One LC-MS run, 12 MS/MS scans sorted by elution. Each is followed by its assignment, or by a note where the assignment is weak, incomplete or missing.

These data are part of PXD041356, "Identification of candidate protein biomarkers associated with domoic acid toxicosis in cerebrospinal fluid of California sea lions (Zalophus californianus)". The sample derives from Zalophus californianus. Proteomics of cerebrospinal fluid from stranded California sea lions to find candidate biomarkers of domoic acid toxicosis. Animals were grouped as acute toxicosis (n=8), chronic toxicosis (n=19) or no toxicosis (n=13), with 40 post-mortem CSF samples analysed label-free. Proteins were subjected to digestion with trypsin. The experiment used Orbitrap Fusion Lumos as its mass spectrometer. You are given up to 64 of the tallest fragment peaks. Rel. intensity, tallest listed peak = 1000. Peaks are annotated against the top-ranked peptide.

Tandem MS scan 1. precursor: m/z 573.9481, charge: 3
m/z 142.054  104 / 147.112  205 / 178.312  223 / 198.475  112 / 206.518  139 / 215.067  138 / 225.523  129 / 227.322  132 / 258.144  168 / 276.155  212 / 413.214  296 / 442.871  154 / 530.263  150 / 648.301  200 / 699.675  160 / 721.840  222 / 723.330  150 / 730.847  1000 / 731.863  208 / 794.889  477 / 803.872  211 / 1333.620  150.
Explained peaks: no ion series assigned
Proposed peptide: unassigned
Precursor neutral mass: 1718.822 Da

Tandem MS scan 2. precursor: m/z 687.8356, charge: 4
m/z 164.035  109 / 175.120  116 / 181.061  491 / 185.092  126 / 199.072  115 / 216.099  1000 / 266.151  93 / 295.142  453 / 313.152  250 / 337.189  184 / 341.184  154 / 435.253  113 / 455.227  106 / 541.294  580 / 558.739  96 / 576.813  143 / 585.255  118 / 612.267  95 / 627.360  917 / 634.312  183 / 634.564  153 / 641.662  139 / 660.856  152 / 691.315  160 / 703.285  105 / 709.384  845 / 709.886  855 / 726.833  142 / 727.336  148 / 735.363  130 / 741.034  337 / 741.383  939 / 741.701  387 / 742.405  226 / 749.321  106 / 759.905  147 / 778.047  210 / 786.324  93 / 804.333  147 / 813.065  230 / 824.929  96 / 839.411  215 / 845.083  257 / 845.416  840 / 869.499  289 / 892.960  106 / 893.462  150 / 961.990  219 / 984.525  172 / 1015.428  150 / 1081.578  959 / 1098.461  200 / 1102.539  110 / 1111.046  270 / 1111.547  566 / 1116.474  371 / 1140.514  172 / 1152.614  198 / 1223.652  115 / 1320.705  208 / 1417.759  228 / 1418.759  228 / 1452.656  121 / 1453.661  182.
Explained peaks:
175.120 y1 +R
627.360 y5
869.499 y7 +KN
435.253 y7^2+
984.525 y8 +D
1081.578 y9 +P
541.294 y9^2+
1152.614 y10 +A
576.813 y10^2+
1223.652 y11 +A
1320.705 y12 +P
660.856 y12^2+
1417.759 y13 +P
709.384 y13^2+
759.905 y14^2+ +T
892.960 y16^2+ +HE
1111.046 y20^2+
741.034 y20^3+
845.083 y23^3+ +PSQ
216.099 b2 +SQ
313.152 b3 +P
1102.539 y20-17^2+
199.072 b2-17
295.142 b3-18
185.092 internal PS
266.151 internal PPA
337.189 internal PPAA
341.184 internal PDK
455.227 internal PDKN
612.267 internal PSQPSD
703.285 internal PSDHHE
709.886 y13^2+ iso1
893.462 y16^2+ iso1
1111.547 y20^2+ iso1
1418.759 y13 iso1
Proposed peptide: SQPSQPSDHHETPPAAPDKNPQNIR
Assignment confidence: near certain
Monoisotopic mass: 2747.3012 Da
Share of listed intensity explained: 61%
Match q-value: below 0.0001
From protein: Neural cell adhesion molecule L1-like protein (CHL1, A0A6J2CCV9)
Location: 711-735
Species: Zalophus californianus
Precursor neutral mass: 2747.313 Da

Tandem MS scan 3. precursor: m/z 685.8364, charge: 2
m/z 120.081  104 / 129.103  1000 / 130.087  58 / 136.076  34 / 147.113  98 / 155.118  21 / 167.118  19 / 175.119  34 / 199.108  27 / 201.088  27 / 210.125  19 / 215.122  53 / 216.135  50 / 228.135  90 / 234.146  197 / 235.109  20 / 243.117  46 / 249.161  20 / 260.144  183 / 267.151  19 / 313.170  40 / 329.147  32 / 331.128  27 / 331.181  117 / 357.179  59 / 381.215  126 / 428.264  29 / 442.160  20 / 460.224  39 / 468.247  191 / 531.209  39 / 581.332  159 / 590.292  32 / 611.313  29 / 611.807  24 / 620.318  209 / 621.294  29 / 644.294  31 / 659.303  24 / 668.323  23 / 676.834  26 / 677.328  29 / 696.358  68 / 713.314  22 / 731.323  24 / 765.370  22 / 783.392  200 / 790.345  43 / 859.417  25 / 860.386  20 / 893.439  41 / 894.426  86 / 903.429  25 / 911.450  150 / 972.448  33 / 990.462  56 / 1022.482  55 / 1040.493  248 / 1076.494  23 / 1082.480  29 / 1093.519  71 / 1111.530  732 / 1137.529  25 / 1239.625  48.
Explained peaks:
147.113 y1 +K
234.146 y2 +S
381.215 y3 +F
468.247 y4 +S
581.332 y5 +L
696.358 y6 +D
783.392 y7 +S
911.450 y8 +Q
1040.493 y9 +E
1111.530 y10 +A
1239.625 y11 +K
620.318 y11^2+
260.144 b2 +MK
331.181 b3 +A
460.224 b4 +E
790.345 b7 +QSD
903.429 b8 +L
990.462 b9 +S
1137.529 b10 +F
129.103 y1-18
130.087 y1-17
216.135 y2-18
893.439 y8-18
894.426 y8-17
1022.482 y9-18
1093.519 y10-18
611.313 y11-18^2+
611.807 y11-17^2+
243.117 b2-17
313.170 b3-18
972.448 b9-18
676.834 precursor-18^2+
677.328 precursor-17^2+
201.088 internal AE
235.109 internal SF
329.147 internal AEQ
331.128 internal QSD
120.081 imm F
Proposed peptide: MKAEQSDLSFSK
Assignment confidence: near certain
Monoisotopic mass: 1369.6548 Da
Share of listed intensity explained: 86%
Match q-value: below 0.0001
From protein: Beta-2-microglobulin (B2M, A0A6J2BCI3)
Location: 66-77
Species: Zalophus californianus
Precursor neutral mass: 1369.658 Da

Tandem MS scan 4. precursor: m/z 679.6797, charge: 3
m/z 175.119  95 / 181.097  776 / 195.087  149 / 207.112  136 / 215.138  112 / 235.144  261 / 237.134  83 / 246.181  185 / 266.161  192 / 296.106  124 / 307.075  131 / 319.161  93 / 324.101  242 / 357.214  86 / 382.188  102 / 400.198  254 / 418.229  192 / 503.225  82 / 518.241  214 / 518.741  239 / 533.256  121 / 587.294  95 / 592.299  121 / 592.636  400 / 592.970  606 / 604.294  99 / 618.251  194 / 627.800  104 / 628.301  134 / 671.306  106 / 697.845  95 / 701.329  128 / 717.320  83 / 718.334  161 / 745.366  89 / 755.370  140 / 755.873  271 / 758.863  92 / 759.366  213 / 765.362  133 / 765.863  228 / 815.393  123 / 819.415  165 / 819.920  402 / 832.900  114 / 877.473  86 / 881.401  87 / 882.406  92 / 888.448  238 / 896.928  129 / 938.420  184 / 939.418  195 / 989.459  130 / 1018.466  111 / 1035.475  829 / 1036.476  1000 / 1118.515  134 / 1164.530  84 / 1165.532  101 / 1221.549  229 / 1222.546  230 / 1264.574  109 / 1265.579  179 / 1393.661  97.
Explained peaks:
246.181 y2 +VK
877.473 y8
755.370 y13^2+
819.415 y14^2+ +K
592.299 y15^3+ +H
400.198 b3 +YVH
758.863 b13^2+
357.214 y3-17
382.188 b3-18
235.144 a2
Proposed peptide: YVHKDETMRPSTAFQVK
Assignment confidence: very likely
Monoisotopic mass: 2036.0149 Da
Share of listed intensity explained: 12%
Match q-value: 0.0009
From protein: Contactin-1 (CNTN1, A0A6J2D2P5)
Location: 767-783
Species: Zalophus californianus
Precursor neutral mass: 2036.017 Da
Looks chimeric with: YC(cam)PGYNADVGDK [z=2] - y3 319.161, b2 324.101, y4 418.229, y5 533.256, y6 604.294, y7 718.334, y8 881.401, y9 938.420, y10 1035.475

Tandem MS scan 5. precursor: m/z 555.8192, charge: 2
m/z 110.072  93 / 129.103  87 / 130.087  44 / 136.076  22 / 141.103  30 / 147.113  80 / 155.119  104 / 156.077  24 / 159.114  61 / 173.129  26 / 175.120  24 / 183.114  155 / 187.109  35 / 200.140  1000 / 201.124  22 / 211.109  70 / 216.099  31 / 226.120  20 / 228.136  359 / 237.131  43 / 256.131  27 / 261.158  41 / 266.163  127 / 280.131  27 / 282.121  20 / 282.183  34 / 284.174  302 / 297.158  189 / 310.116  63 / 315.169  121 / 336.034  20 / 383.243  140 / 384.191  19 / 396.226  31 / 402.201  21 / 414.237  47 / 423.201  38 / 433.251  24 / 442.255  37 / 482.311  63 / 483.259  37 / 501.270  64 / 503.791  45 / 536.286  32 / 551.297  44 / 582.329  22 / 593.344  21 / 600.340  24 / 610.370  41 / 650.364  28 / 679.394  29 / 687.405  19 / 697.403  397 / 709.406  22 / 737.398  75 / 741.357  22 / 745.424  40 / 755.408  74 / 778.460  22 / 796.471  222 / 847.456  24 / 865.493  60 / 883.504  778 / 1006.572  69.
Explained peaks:
147.113 y1 +K
284.174 y2 +H
383.243 y3 +V
482.311 y4 +V
610.370 y5 +Q
697.403 y6 +S
796.471 y7 +V
883.504 y8 +S
442.255 y8^2+
228.136 b2 +NL
315.169 b3 +S
414.237 b4 +V
501.270 b5 +S
129.103 y1-18
130.087 y1-17
266.163 y2-18
593.344 y5-17
679.394 y6-18
778.460 y7-18
865.493 y8-18
433.251 y8-18^2+
211.109 b2-17
297.158 b3-18
396.226 b4-18
483.259 b5-18
200.140 a2
159.114 internal SV-28
173.129 internal LS-28
183.114 internal LS-18
187.109 internal SV
201.124 internal LS
216.099 internal SQ
402.201 internal SVSQ
110.072 imm H
Proposed peptide: NLSVSQVVHK
Assignment confidence: near certain
Monoisotopic mass: 1109.6193 Da
Share of listed intensity explained: 82%
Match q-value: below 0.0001
From protein: Alpha-1-antichymotrypsin (SERPINA3, A0A6J2AZ20)
Location: 349-358
Species: Zalophus californianus
Precursor neutral mass: 1109.624 Da

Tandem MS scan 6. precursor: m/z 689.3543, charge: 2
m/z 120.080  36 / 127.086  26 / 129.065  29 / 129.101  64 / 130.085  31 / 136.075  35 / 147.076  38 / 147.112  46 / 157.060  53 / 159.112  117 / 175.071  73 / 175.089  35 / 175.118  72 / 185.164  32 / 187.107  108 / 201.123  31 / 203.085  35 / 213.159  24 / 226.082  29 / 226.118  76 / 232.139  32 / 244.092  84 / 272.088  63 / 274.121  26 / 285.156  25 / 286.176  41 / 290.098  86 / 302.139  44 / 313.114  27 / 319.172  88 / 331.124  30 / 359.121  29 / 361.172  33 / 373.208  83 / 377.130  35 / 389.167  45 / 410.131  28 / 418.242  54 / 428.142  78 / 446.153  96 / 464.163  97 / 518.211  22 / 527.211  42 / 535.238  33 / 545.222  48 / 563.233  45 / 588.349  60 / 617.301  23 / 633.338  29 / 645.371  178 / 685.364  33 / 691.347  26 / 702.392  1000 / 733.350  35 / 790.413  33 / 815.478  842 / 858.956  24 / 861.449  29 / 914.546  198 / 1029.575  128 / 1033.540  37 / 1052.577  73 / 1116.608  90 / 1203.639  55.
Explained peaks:
147.112 y1 +K
691.347 y6
790.413 y7 +V
1033.540 y10 +GSV
203.085 b2 +AM
274.121 b3 +A
129.101 y1-18
130.085 y1-17
201.123 y2-17
175.089 a2
Proposed peptide: AMAAGSVVVQDMAK
Assignment confidence: toss-up
Precursor neutral mass: 1376.694 Da

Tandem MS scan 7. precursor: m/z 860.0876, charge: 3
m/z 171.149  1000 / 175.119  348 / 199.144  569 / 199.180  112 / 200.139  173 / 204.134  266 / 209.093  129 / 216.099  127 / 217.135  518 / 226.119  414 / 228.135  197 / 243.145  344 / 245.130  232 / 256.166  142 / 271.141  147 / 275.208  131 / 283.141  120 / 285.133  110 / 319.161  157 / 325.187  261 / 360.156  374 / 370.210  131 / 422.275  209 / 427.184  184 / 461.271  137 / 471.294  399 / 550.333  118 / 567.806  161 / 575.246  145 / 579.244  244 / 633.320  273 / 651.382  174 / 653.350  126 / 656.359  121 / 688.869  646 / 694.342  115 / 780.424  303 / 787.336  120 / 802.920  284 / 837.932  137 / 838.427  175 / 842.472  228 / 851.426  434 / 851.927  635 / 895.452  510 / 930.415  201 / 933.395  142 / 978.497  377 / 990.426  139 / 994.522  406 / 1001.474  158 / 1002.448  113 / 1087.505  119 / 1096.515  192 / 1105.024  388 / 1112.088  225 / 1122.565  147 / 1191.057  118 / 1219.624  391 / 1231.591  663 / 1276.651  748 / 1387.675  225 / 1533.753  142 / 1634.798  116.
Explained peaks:
275.208 y2 +KK
422.275 y3 +F
550.333 y4 +Q
651.382 y5 +T
780.424 y6 +E
895.452 y7 +D
994.522 y8 +V
1219.624 y10 +PQ
1276.651 y11 +G
1533.753 y13 +EQ
1634.798 y14 +T
1105.024 y19^2+
199.144 b2 +VV
256.166 b3 +G
370.210 b4 +N
1387.675 y12-17
694.342 y12-17^2+
1096.515 y19-17^2+
171.149 a2
200.139 internal QV-28
216.099 internal SQ
217.135 internal PF-28
226.119 internal PQ
228.135 internal QV
245.130 internal PF
271.141 internal VGN
283.141 internal QGP
325.187 internal PQV
360.156 internal PFD
575.246 internal PFDSQ
Proposed peptide: VVGNPFDSQTEQGPQVDETQFKK
Assignment confidence: near certain
Monoisotopic mass: 2577.2347 Da
Share of listed intensity explained: 52%
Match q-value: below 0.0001
Precursor neutral mass: 2577.241 Da

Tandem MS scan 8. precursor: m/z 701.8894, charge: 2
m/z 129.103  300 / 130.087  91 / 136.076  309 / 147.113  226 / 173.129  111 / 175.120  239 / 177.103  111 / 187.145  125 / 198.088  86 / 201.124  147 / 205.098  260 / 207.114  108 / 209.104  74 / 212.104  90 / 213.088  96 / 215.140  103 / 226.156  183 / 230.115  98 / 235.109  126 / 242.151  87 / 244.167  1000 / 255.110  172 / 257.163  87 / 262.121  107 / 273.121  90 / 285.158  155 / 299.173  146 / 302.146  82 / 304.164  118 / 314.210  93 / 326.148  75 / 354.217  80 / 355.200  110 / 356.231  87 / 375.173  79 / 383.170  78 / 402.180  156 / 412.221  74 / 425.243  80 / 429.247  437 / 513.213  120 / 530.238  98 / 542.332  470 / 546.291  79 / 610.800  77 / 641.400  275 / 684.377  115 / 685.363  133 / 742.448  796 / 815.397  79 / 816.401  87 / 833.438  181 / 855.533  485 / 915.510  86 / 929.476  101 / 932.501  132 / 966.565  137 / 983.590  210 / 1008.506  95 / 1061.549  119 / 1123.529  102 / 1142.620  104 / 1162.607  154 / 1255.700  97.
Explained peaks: no ion series assigned
Proposed peptide: no peptide assigned
Precursor neutral mass: 1401.764 Da

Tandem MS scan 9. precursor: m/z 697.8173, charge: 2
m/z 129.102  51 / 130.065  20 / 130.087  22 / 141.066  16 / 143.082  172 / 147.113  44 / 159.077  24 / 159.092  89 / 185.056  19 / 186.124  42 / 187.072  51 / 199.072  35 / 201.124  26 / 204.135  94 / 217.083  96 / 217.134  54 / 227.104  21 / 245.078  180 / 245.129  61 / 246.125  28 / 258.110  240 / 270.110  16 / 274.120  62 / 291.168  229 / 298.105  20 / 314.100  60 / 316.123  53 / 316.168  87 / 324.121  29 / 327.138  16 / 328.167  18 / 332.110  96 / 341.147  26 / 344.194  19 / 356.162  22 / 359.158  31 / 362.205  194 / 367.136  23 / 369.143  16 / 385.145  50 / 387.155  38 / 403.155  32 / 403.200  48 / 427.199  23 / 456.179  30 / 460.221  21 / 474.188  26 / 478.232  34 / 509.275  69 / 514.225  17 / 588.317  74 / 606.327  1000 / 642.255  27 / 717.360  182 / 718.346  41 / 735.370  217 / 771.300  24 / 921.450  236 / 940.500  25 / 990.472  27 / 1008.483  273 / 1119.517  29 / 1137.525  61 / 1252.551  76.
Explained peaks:
147.113 y1 +K
204.135 y2 +G
291.168 y3 +S
362.205 y4 +A
509.275 y5 +F
606.327 y6 +P
735.370 y7 +E
921.450 y8 +W
1008.483 y9 +S
1137.525 y10 +E
1252.551 y11 +D
143.082 b2 +AA
258.110 b3 +D
387.155 b4 +E
474.188 b5 +S
129.102 y1-18
130.087 y1-17
186.124 y2-18
344.194 y4-18
588.317 y6-18
717.360 y7-18
718.346 y7-17
990.472 y9-18
1119.517 y10-18
369.143 b4-18
456.179 b5-18
642.255 b6-18
771.300 b7-18
359.158 a4
141.066 internal AS-18
159.077 internal AS
187.072 internal AD
199.072 internal ES-18
217.083 internal ES
217.134 internal PF-28
227.104 internal EP
245.078 internal DE
245.129 internal PF
246.125 internal SW-28
274.120 internal SW
314.100 internal DES-18
316.168 internal PFA
332.110 internal DES
403.200 internal PFAS
460.221 internal PFASG
159.092 imm W
Proposed peptide: AADESWEPFASGK
Assignment confidence: near certain
Monoisotopic mass: 1393.6150 Da
Share of listed intensity explained: 91%
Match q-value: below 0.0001
From protein: Transthyretin (TTR, A0A6J2BQ58)
Location: 56-68
Species: Zalophus californianus
Precursor neutral mass: 1393.620 Da

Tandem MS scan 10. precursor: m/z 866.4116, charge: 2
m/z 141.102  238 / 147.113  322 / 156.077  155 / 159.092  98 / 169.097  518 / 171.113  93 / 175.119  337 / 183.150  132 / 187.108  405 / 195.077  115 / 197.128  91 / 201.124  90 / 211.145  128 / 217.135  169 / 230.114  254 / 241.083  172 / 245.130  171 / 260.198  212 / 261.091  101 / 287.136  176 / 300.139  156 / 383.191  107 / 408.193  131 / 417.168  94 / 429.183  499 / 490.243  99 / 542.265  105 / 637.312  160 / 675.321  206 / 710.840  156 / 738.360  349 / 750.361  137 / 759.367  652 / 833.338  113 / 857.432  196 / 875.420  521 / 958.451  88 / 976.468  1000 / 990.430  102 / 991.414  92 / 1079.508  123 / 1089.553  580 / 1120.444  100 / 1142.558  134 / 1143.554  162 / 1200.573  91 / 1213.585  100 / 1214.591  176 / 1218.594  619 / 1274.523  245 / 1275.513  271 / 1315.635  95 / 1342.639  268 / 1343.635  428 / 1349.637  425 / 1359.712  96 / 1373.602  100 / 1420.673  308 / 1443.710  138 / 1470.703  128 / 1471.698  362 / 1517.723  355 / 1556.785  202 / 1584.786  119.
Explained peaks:
175.119 y1 +R
490.243 y3 +WE
637.312 y4 +F
738.360 y5 +T
875.420 y6 +H
976.468 y7 +T
1089.553 y8 +I
1218.594 y9 +E
1349.637 y10 +M
675.321 y10^2+
1420.673 y11 +A
710.840 y11^2+
1517.723 y12 +P
759.367 y12^2+
383.191 b4
287.136 y2-17
958.451 y7-18
1200.573 y9-18
750.361 y12-18^2+
187.108 a2
141.102 internal PA-28
169.097 internal PA
197.128 internal VP
261.091 internal ME
300.139 internal PAM
429.183 internal PAME
542.265 internal PAMEI
159.092 imm W
Proposed peptide: DVPAMEITHTFWER
Assignment confidence: near certain
Monoisotopic mass: 1730.8086 Da
Share of listed intensity explained: 59%
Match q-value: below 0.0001
From protein: Amine oxidase (LOC113930699, A0A6J2EAG7)
Location: 960-973
Species: Zalophus californianus
Precursor neutral mass: 1730.809 Da

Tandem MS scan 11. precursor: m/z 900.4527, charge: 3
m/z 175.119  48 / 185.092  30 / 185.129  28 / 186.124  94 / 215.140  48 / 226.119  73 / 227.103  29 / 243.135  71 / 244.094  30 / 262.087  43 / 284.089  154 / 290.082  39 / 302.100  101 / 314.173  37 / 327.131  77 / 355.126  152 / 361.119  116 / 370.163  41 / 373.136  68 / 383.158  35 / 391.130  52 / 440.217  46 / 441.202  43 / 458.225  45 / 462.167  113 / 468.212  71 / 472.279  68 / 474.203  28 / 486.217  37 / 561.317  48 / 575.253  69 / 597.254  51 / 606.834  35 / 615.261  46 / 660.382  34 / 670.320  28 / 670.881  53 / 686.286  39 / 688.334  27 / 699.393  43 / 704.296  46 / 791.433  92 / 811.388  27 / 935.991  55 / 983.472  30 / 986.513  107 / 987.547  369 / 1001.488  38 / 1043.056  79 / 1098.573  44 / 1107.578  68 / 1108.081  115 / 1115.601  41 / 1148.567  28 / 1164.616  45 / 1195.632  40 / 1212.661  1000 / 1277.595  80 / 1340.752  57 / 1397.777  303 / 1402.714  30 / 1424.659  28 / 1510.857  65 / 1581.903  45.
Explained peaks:
175.119 y1 +R
561.317 y4 +TWV
660.382 y5 +V
791.433 y6 +M
987.547 y8 +PV
1115.601 y9 +Q
1212.661 y10 +P
606.834 y10^2+
1340.752 y11 +K
670.881 y11^2+
1397.777 y12 +G
699.393 y12^2+
1510.857 y13 +I
1581.903 y14 +A
935.991 y16^2+ +C(cam)E
986.513 y17^2+ +T
1043.056 y18^2+ +L
1107.578 y19^2+ +E
302.100 b3 +EGD
373.136 b4 +A
486.217 b5 +L
615.261 b6 +E
1098.573 y9-17
1195.632 y10-17
284.089 b3-18
355.126 b4-18
468.212 b5-18
597.254 b6-18
811.388 b8-18
458.225 a5
185.129 internal AL
186.124 internal GK
215.140 internal LT
226.119 internal PQ
244.094 internal GDA
262.087 internal TC(cam)
290.082 internal C(cam)E
361.119 internal C(cam)EA
391.130 internal TC(cam)E
462.167 internal TC(cam)EA
474.203 internal C(cam)EAI
1108.081 y19^2+ iso1
Proposed peptide: EGDALELTC(cam)EAIGKPQPVMVTWVR
Assignment confidence: very likely
Monoisotopic mass: 2698.3459 Da
Share of listed intensity explained: 81%
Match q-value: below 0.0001
From protein: Cell adhesion molecule 1 (CADM1, A0A6J2BXJ0)
Location: 263-286
Species: Zalophus californianus
Precursor neutral mass: 2698.336 Da
Looks chimeric with: ELAEEKETAFEFLSSA [z=2] - b2 243.135, b3 314.173, b9 1001.488, b11 1277.595, b12 1424.659

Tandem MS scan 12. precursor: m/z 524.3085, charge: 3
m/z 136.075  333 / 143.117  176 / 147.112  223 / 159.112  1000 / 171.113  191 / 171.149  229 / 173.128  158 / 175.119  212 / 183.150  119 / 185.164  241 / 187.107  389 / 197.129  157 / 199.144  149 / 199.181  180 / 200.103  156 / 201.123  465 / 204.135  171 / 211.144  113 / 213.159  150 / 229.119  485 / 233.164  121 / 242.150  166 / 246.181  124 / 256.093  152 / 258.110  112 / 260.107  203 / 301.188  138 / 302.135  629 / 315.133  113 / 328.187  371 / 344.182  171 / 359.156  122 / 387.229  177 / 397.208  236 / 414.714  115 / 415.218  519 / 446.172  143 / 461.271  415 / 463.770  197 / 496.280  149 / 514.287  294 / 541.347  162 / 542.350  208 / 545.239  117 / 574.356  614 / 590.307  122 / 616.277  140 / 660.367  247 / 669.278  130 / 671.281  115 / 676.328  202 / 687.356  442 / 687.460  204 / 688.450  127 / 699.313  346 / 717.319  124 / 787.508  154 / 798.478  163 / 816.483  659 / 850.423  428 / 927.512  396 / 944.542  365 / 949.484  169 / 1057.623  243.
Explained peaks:
147.112 y1 +K
246.181 y2 +V
461.271 y4 +NT
574.356 y5 +I
816.483 y7 +EL
944.542 y8 +Q
1057.623 y9 +I
187.107 b2 +SV
302.135 b3 +D
415.218 b4 +L
514.287 b5 +V
798.478 y7-18
927.512 y8-17
463.770 y8-18^2+
397.208 b4-18
496.280 b5-18
159.112 a2
173.128 internal TV-28
185.164 internal LV-28
201.123 internal TV
213.159 internal LV
229.119 internal DL
242.150 internal IQ
258.110 internal QE
328.187 internal VDL
Proposed peptide: SVDLVIQELINTVK
Assignment confidence: near certain
Monoisotopic mass: 1569.8978 Da
Share of listed intensity explained: 55%
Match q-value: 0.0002
From protein: Dynamin-3 (DNM3, A0A6J2EQJ0)
Location: 427-440
Species: Zalophus californianus
Precursor neutral mass: 1569.904 Da